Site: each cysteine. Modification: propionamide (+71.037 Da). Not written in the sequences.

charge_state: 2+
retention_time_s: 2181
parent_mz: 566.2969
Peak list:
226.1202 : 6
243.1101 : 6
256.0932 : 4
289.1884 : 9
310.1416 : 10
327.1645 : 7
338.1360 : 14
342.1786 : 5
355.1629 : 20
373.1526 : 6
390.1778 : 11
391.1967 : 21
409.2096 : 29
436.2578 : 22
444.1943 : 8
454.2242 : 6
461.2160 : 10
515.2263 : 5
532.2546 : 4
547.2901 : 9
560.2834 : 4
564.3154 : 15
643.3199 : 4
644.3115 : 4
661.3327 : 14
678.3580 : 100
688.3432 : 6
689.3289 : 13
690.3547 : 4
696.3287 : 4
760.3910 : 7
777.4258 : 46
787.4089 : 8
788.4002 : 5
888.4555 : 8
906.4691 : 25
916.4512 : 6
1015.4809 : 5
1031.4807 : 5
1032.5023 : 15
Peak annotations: no assignments
First choice: unknown
Measured neutral mass: 1130.579 Da

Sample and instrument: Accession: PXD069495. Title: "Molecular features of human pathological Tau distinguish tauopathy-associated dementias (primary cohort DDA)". Sample origin: Homo sapiens. Conditions of this sample: material: cerebral cortex; clinical group: Alzheimer disease; extract: sarkosyl-insoluble fraction. Protease: trypsin. The instrument was timsTOF Pro.